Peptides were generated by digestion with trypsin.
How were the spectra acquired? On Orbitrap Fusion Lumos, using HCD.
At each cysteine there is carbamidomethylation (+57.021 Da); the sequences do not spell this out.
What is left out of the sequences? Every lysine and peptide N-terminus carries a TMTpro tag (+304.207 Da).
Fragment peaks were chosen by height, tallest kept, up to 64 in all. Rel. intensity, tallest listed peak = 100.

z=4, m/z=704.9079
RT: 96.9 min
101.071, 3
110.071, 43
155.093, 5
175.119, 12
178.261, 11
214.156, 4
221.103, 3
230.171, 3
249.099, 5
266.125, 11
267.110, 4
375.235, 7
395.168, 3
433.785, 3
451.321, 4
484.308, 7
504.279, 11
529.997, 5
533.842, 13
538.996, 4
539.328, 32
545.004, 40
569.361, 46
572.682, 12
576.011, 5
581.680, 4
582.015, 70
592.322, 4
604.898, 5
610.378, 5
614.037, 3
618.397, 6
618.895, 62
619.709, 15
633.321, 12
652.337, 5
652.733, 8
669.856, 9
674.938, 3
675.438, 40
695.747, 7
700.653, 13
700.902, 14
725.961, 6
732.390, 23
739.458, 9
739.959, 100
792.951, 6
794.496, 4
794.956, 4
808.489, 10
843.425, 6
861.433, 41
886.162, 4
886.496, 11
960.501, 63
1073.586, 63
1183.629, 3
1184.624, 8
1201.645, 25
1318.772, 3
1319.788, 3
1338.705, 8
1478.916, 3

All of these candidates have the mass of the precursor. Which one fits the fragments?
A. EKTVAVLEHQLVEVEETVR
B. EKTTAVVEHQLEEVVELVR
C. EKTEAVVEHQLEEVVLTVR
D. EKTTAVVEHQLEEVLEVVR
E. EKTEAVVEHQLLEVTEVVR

A

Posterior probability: 0.99
Peaks accounted for: 101.071 imm. Q; 110.071 imm. H; 175.119 y1; 249.099 int EH-H2O; 266.125 int HQ; 267.110 int EH; 375.235 y3; 395.168 int EHQ; 433.785 b2++; 484.308 b3++; 504.279 y4; 533.842 b4++; 539.328 b9+++; 569.361 b5++; 582.015 b10+++; 592.322 y10-H2O++; 610.378 b6-NH3++; 618.895 b6++; 619.709 b11+++; 633.321 y5; 652.733 b12+++; 669.856 y11++; 675.438 b7++; 695.747 b13+++; 700.653 precursor-NH3++++; 700.902 precursor-NH3++++ iso1; 732.390 y6; 739.959 b8++; 808.489 b9++; 843.425 y7-H2O; 861.433 y7; 960.501 y8; 1073.586 y9; 1183.629 y10-H2O; 1184.624 y10-NH3; 1201.645 y10; 1338.705 y11; 1478.916 b8